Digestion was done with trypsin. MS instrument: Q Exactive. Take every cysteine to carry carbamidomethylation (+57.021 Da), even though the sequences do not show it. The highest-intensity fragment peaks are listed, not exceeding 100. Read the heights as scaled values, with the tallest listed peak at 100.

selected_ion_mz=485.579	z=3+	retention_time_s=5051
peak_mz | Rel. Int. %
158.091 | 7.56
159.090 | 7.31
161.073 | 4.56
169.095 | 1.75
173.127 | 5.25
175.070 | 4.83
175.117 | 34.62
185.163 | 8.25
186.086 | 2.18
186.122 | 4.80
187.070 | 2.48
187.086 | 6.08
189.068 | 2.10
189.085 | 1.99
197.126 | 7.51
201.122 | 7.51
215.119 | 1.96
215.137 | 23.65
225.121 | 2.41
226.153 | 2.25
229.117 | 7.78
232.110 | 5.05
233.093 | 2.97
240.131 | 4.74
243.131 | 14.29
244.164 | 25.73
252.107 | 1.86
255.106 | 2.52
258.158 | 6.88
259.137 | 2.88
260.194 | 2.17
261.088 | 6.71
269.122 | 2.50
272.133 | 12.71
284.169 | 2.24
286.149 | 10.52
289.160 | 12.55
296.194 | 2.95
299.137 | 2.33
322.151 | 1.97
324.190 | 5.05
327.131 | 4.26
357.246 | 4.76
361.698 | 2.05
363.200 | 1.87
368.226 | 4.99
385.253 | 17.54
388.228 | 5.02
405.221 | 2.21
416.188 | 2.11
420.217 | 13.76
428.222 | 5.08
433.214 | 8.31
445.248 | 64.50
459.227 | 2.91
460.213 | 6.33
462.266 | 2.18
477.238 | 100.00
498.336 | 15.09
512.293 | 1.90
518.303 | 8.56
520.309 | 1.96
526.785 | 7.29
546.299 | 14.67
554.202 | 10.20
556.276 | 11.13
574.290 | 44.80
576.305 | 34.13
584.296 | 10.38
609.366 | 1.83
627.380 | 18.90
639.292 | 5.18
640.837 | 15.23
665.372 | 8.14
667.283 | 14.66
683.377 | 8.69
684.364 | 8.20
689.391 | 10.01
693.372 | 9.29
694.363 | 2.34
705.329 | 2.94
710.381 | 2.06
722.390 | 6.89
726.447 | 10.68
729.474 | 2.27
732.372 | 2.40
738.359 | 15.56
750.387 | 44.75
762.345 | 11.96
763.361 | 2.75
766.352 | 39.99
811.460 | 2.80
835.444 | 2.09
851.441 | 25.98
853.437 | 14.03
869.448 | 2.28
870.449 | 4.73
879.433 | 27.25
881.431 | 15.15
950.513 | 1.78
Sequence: ERFLFGMEGVNR
Reliability: firm
Chemical formula: C64H99N19O18S | Calculated monoisotopic mass: 1453.7136 Da | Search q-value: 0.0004 | Measured neutral mass: 1453.715 Da | Stretches of unproven order: E1-R2
Explained peaks: y1-NH3 = 158.091 | y1 = 175.117 | b2-NH3 = 269.122 | y2-NH3 = 272.133 | b2 = 286.149 | y2 = 289.160 | y3 = 388.228 | a3 = 405.221 | b3-NH3 = 416.188 | y4-NH3 = 428.222 | b3 = 433.214 | y4 = 445.248 | a4 = 518.303 | b4 = 546.299 | y5-H2O = 556.276 | y5 = 574.290 | a5 = 665.372 | b5 = 693.372 | y6 = 705.329 | a6 = 722.390 | b6-H2O = 732.372 | b6 = 750.387 | y7 = 762.345 | a7 = 853.437 | b7 = 881.431